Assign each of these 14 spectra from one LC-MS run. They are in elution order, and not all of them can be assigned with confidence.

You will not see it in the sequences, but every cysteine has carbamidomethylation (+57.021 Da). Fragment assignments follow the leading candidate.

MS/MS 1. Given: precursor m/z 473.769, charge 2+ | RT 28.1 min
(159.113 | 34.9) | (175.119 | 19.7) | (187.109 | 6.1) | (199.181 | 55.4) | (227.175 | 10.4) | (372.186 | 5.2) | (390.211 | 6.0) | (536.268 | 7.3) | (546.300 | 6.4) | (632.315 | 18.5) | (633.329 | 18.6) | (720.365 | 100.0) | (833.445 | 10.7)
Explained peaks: y1 = 175.119; y3 = 390.211; y5 = 546.300; y6 = 633.329; y7 = 720.365; y8 = 833.445; b2 = 227.175; a2 = 199.181; int VS-CO = 159.113; int VS = 187.109; int GVSQ = 372.186
Ranking:
1. ILSSGVSQR (confidence 95%)
Formula: C39H71N13O14 | Theoretical neutral mass: 945.5243 Da

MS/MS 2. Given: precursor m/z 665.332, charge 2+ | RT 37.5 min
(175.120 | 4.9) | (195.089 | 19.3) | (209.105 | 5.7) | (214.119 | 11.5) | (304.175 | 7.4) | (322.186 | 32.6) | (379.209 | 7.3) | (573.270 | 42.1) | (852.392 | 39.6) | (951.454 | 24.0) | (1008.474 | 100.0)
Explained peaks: y1 = 175.120; y7 = 852.392; y8 = 951.454; y9 = 1008.474; y10^2+ = 573.270; b3 = 322.186; b4 = 379.209; b3-H2O = 304.175; int HG = 195.089; int AH = 209.105
Ranking:
1. LAHGVSNEEFAR (confidence 90%)
Formula: C57H88N18O19 | Theoretical neutral mass: 1328.6473 Da

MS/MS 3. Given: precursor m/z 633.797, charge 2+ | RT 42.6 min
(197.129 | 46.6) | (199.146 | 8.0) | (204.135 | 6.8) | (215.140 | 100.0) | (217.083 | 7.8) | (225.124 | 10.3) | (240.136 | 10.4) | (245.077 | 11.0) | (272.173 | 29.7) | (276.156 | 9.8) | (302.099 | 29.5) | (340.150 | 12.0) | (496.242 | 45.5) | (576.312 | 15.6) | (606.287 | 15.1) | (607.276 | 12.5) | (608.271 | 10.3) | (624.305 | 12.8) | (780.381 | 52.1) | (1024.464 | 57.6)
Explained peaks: y2 = 276.156; y4 = 496.242; y5 = 624.305; y7 = 780.381; y9 = 1024.464; y5-H2O = 606.287; y5-NH3 = 607.276; b2-H2O = 225.124; b3-H2O = 340.150; a2 = 215.140; int DE-CO = 217.083; int DE = 245.077; int DEG = 302.099
Ranking:
1. EIDEGVQGYEK (confidence 95%)
Formula: C54H83N13O22 | Theoretical neutral mass: 1265.5776 Da

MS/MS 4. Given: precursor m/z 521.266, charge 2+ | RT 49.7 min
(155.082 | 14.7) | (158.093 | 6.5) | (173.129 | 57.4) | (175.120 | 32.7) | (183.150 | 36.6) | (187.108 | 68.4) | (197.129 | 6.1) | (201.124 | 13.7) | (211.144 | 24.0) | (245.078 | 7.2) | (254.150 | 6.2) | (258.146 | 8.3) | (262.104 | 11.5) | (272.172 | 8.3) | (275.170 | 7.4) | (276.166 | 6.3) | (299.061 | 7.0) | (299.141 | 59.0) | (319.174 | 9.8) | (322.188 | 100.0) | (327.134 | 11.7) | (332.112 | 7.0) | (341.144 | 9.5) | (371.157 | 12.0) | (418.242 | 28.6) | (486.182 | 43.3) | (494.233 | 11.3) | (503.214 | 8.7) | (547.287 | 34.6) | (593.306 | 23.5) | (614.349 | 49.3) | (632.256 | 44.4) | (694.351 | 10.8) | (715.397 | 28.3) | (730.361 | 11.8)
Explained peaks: no ion series assigned
Ranking: not identified

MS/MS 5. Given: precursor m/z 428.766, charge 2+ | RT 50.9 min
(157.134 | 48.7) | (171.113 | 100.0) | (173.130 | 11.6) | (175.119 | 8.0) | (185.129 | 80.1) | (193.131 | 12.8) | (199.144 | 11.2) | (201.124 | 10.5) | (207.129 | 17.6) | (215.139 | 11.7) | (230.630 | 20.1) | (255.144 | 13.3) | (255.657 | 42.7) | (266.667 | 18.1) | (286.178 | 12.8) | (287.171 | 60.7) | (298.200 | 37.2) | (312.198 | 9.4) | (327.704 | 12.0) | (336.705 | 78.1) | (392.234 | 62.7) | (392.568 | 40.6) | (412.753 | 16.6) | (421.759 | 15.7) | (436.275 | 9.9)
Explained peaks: no ion series assigned
Ranking: unknown

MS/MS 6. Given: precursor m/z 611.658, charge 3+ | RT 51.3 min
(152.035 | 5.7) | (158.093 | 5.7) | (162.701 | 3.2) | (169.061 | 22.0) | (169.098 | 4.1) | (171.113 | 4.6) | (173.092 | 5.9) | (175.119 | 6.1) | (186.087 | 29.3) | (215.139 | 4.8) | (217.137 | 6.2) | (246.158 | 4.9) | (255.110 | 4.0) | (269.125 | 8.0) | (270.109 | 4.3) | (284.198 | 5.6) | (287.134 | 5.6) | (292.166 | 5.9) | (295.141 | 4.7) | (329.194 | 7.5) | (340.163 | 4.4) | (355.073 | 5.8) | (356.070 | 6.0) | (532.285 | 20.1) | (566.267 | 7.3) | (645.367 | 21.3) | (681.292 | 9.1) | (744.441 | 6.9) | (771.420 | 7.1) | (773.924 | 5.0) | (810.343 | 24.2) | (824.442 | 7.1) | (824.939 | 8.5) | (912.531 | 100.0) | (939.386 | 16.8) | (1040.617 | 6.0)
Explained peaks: no ion series assigned
Ranking: no peptide assigned

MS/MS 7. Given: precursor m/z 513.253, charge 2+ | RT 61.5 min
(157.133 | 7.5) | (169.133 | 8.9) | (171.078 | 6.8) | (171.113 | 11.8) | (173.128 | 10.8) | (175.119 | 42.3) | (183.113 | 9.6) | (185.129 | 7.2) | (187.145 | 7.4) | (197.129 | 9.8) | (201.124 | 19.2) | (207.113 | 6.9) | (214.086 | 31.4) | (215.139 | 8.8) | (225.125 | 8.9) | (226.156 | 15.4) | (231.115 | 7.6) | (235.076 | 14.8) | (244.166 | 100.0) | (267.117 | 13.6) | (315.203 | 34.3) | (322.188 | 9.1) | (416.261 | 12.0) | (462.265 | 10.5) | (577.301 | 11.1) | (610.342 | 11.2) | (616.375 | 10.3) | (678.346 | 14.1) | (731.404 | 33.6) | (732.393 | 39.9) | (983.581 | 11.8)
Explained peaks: y2 = 244.166; y3 = 315.203; y5 = 577.301; y6 = 678.346; b2 = 235.076; y2-H2O = 226.156; b2-CH4SO = 171.078
Ranking:
1. M[Oxidation]SITDFAPK (confidence 98%)
Formula: C45H72N10O15S | Theoretical neutral mass: 1024.4899 Da

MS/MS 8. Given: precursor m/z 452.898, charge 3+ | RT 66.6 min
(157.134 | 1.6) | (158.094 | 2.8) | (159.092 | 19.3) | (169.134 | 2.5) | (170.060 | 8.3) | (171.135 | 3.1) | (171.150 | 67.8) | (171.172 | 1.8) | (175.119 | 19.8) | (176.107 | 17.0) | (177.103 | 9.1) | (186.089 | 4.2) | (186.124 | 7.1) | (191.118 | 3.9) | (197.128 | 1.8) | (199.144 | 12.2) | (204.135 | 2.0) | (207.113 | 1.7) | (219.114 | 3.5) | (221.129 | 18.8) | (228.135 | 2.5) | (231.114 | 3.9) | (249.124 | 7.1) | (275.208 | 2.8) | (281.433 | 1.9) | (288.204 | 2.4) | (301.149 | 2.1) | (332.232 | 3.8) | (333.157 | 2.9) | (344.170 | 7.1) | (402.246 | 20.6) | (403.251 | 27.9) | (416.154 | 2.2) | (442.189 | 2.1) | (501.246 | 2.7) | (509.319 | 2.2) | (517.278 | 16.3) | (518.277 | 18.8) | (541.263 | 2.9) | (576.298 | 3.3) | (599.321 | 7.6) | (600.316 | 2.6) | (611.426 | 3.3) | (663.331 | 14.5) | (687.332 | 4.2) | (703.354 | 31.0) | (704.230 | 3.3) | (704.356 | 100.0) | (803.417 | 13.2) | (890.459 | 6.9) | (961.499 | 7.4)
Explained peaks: y2 = 275.208; y3 = 332.232; y5 = 576.298; y6 = 663.331; y8 = 890.459; y9 = 961.499; b2 = 249.124; b2-H2O = 231.114; a2 = 221.129
Ranking:
1. FTFANLSEDGKK (confidence 90%)
Formula: C61H93N15O20 | Theoretical neutral mass: 1355.6721 Da

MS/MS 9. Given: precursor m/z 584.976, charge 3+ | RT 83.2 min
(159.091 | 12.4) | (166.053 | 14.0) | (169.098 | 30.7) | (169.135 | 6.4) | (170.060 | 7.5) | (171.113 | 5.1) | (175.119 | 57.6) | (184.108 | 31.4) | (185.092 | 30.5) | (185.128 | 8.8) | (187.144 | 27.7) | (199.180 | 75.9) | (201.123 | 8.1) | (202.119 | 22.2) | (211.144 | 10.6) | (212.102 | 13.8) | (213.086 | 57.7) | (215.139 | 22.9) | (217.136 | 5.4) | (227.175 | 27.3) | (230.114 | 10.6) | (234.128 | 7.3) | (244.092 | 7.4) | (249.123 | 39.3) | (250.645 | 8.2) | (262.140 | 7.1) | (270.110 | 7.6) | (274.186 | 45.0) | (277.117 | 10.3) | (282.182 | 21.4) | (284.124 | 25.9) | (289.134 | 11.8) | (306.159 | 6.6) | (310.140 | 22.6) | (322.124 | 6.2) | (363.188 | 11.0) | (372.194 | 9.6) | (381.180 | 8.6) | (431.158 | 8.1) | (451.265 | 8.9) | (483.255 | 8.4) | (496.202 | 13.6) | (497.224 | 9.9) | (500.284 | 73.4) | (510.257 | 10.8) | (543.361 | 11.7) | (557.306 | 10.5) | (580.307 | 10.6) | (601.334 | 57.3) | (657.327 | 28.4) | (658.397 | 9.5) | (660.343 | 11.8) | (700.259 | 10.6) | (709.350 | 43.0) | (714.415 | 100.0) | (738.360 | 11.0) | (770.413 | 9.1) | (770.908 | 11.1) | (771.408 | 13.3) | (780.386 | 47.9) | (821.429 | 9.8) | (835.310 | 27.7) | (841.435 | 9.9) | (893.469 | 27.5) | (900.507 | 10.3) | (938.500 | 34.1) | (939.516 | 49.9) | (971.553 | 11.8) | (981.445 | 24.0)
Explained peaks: y1 = 175.119; y2 = 274.186; y3^2+ = 202.119; y4 = 500.284; y4^2+ = 250.645; y5 = 601.334; y6 = 714.415; b2 = 227.175; y4-NH3 = 483.255; a2 = 199.180; int DPA = 284.124; int PDP = 310.140; int PADM[Oxidation] = 431.158; int PDPAD = 496.202
Ranking:
1. LIPDPADM[Oxidation]GIITPEVR (confidence 90%)
Formula: C77H129N19O25S | Theoretical neutral mass: 1751.9128 Da

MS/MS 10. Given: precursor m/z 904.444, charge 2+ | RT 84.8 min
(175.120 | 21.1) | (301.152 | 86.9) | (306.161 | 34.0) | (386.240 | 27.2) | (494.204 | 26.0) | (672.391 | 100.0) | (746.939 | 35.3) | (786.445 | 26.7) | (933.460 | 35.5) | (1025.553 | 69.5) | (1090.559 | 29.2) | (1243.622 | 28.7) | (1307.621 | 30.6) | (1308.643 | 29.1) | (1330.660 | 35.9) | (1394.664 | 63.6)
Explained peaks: y1 = 175.120; y2 = 306.161; y6 = 672.391; y8 = 933.460; y12 = 1307.621; y13 = 1394.664; b4 = 301.152; y13-CH4SO = 1330.660
Ranking:
1. SGVGISSMGVM[Oxidation]NPGLVMR (confidence 85%)
2. SGVGISSM[Oxidation]GVMNPGLVMR (confidence 5%)
These differ only in where the modification sits.
Formula: C74H130N22O24S3 | Theoretical neutral mass: 1806.8790 Da

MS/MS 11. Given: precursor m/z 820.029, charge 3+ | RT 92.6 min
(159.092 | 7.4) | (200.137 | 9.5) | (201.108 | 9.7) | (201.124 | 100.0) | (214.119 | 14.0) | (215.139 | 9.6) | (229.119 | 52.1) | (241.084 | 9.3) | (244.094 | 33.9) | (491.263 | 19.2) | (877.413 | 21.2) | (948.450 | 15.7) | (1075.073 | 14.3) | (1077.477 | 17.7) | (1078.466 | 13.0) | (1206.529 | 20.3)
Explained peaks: y4 = 491.263; y7 = 877.413; y8 = 948.450; y9 = 1077.477; y10 = 1206.529; b2 = 229.119; a2 = 201.124; int TL = 215.139; int NE = 244.094; immonium W = 159.092
Ranking:
1. DIAGYNEM[Oxidation]QTLEEAQEETGWK (confidence 90%)
Formula: C104H156N26O41S | Theoretical neutral mass: 2457.0642 Da

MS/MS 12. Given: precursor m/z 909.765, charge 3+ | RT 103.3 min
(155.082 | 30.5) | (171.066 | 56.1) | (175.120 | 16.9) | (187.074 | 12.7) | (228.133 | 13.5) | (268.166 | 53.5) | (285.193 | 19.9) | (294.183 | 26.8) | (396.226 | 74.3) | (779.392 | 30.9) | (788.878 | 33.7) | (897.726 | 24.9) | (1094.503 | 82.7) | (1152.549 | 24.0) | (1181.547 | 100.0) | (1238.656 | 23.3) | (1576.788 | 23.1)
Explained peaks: no ion series assigned
Ranking: unknown

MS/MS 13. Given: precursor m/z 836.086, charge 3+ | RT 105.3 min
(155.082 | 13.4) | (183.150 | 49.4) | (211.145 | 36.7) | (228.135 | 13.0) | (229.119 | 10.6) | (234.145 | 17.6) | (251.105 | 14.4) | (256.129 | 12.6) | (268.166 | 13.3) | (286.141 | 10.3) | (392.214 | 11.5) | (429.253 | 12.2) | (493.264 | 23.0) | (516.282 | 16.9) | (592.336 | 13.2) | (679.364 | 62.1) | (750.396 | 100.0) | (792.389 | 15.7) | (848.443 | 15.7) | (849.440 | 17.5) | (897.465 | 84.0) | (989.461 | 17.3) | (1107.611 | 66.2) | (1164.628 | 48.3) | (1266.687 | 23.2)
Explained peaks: y2 = 234.145; y4 = 392.214; y5 = 493.264; y6 = 592.336; y7 = 679.364; y8 = 750.396; y9 = 897.465; y11 = 1107.611; y12 = 1164.628; b8 = 792.389; b11-H2O = 989.461; int GP = 155.082; int PL-CO = 183.150; int PL = 211.145; int VGA = 228.135; int SY = 251.105; int TGP = 256.129; int GPL = 268.166; int PLFA = 429.253; int PLFAS = 516.282
Ranking:
1. AGLSSYNVGASYATGPLFASVTSASK (confidence 90%)
Formula: C111H172N28O38 | Theoretical neutral mass: 2505.2387 Da

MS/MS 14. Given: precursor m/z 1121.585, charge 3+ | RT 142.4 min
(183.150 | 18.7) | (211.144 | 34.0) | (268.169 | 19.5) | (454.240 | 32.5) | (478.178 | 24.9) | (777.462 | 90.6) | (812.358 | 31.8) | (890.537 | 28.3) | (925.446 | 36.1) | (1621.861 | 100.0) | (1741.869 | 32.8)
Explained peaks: y4 = 454.240; y7 = 777.462; y8 = 890.537; y15 = 1621.861; b5 = 478.178; b16 = 1741.869; int IP-CO = 183.150; int IP = 211.144
Ranking:
1. AAM[Oxidation]MGILGLM[Oxidation]VHEEIIPLGYDADLPIIGHLQ (confidence 30%)
2. AAMM[Oxidation]GILGLM[Oxidation]VHEEIIPLGYDADLPIIGHLQ (confidence 25%)
3. none of these (confidence 45%)
These differ only in where the modification sits.

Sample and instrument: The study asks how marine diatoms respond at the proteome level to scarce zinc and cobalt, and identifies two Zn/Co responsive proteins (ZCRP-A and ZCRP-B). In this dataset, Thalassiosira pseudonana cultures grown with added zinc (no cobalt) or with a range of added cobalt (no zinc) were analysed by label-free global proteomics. Digest: trypsin. The instrument used was Q Exactive.